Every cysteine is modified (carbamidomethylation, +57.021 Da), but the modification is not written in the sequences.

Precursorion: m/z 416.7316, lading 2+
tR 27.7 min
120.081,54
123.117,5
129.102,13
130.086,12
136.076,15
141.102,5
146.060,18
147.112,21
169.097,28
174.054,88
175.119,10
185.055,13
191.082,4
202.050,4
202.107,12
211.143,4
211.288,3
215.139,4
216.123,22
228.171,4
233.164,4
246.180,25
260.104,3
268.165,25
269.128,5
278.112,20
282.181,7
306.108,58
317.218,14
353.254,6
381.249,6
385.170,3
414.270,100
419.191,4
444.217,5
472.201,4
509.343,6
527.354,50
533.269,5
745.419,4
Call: SW[+31.9898]IPAVK
Confidence: 0.90
Calculated mass: 831.4491 Da
Precursor error: -0.5 ppm
Backbone bonds with an ion: 6 of 6
Neutral mass: 831.449 Da
Annotated peaks:
y_1-H2O+	129.10
y_1-NH3+	130.09
int. PA-CO	141.10
y_1+	147.11
int. PA	169.10
int. IP	211.14
y_2-H2O+	228.17
y_2+	246.18
int. PAV	268.17
a_2+	278.11
int. IPA	282.18
b_2+	306.11
y_3+	317.22
int. IPAV	381.25
y_4+	414.27
b_3+	419.19
y_5+	527.35
y_6+	745.42

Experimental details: The sample was prepared from Arabidopsis thaliana. The sample: strain: Col-0; genotype: wild type; material: thylakoid grana fraction. Peptides were produced with trypsin as the protease. Recorded with HCD fragmentation (instrument: Q Exactive).